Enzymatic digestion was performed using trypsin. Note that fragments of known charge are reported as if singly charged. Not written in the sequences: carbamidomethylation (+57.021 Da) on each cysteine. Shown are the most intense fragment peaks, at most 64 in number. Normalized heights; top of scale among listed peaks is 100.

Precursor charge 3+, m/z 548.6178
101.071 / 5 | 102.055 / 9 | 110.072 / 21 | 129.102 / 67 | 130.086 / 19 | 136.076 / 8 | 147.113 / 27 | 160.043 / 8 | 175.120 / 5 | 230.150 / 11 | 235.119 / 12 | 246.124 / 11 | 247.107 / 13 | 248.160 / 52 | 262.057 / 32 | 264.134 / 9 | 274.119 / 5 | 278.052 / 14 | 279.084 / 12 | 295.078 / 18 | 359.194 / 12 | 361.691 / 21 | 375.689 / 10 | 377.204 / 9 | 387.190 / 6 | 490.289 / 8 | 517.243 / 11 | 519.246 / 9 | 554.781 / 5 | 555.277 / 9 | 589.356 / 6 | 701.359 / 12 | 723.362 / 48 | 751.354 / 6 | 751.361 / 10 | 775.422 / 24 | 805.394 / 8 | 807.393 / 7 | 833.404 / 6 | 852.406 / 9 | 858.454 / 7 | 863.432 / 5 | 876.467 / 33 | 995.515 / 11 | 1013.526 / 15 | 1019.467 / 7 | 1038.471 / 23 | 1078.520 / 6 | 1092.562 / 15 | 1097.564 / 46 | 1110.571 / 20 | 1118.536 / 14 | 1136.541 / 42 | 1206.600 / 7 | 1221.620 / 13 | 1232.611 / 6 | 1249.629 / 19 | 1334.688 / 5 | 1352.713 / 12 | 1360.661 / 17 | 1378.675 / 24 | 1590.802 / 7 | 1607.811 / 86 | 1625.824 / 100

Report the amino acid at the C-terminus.
Residue: lysine (K).

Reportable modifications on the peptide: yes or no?
Modifications to report: none.

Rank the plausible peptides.
QYKNPHTGEVIETK, 99%

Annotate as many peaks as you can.
  147.113 y1
  248.160 y2
  377.204 y3
  490.289 y4
  589.356 y5
  775.422 y7
  876.467 y8
  1013.526 y9
  1110.571 y10
  1352.713 y12
  129.102 y1-H2O
  130.086 y1-NH3
  230.150 y2-H2O
  359.194 y3-H2O
  858.454 y8-H2O
  995.515 y9-H2O
  1092.562 y10-H2O
  1206.600 y11-H2O
  274.119 b2-H2O
  517.243 b4-NH3
  751.354 b6-NH3
  375.689 b6-H2O^2
  852.406 b7-NH3
  1038.471 b9-NH3
  519.246 b9-H2O^2
  1136.541 b10-H2O
  1249.629 b11-H2O
  1378.675 b12-H2O
  101.071 a1
  264.134 a2
  235.119 int PH
  387.190 int TGEV
  102.055 immonium E
  110.072 immonium H
  136.076 immonium Y

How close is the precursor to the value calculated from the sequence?
m/z calculated: 548.6178. Resulting error: +0.1 ppm.

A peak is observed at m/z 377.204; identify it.
The ion at m/z 377.204 is y3, corresponding to the last 3 residues (ETK), charge 1+.